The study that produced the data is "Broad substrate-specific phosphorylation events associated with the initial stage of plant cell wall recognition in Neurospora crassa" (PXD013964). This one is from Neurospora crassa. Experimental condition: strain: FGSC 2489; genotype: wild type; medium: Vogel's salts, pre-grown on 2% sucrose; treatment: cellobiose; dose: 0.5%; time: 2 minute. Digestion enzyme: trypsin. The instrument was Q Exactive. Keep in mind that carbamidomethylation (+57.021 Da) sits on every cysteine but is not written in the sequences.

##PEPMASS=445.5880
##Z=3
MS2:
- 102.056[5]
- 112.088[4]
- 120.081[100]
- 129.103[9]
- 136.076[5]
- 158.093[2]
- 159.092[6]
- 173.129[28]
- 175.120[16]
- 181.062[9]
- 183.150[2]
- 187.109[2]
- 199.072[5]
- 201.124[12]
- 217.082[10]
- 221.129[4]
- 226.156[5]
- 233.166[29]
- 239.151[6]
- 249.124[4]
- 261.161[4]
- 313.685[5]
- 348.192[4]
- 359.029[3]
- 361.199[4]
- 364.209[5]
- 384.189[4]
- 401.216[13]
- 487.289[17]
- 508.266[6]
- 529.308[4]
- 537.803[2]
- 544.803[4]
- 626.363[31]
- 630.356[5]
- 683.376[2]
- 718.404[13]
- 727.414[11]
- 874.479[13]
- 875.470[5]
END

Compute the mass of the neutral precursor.
The calculation (m/z − 1.00728) × 3 returns 1333.742 Da.

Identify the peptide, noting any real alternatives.
#1 FISLFTPKPER	99%

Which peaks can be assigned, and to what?
imm. F (120.081), y5 (626.363), a2 (233.166), internal-IS-CO (173.129), y1 (175.120), y3 (401.216), y7 (874.479), internal-IS (201.124), y6 (727.414), y6²⁺ (364.209), internal-PK (226.156), y5²⁺ (313.685), imm. E (102.056), internal-FT (249.124), b3 (348.192), y3-NH3 (384.189), b2 (261.161), internal-FT-CO (221.129), y4 (529.308), imm. R-NH3 (112.088), y1-NH3 (158.093), y9²⁺ (537.803)

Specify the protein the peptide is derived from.
Complex I intermediate-associated protein 84, mitochondrial (cia84, O42637), residues 70 to 80.

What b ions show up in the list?
b2 and b3.

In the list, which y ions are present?
y1, y3, y4, y5, y6, y7 and y9.

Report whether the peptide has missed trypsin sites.
It has none.